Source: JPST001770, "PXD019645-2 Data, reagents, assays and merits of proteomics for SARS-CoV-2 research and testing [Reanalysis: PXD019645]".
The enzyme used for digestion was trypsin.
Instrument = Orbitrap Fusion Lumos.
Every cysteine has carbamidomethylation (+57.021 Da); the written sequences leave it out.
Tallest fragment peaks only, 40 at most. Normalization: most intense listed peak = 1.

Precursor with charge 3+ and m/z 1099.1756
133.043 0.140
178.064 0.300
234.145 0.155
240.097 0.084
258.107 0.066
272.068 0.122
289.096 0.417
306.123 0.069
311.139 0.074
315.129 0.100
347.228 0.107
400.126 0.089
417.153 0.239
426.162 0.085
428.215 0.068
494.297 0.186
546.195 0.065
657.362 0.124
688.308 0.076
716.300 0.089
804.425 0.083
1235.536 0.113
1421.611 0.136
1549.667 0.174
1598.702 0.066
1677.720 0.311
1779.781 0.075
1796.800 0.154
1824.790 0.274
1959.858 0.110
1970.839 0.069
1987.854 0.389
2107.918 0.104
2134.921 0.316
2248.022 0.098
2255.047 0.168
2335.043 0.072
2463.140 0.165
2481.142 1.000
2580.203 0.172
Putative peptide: CQQEGLVPEGGVEEERDHWQQFYFLSK
How sure: 90%
PTMs: only the fixed ones; Calculated mass: 3294.5040 Da; Mass error: +0.3 ppm; Cleavages seen: 11 of 26; Order taken from the database: C1-Q2, G5-L6, P8-E9, G10-Q21, S26-K27
Explained peaks: 133.043: a1, 234.145: y2, 240.097: int QE-H2O, 258.107: int QE, 272.068: b2-NH3, 289.096: b2, 311.139: int FY, 315.129: int QEG, 347.228: y3, 400.126: b3-NH3, 417.153: b3, 428.215: int QEGL, 494.297: y4, 546.195: b4, 657.362: y5, 688.308: a6, 716.300: b6, 804.425: y6, 1779.781: b16-H2O, 2255.047: y18, 2463.140: y20-H2O, 2481.142: y20, 2580.203: y21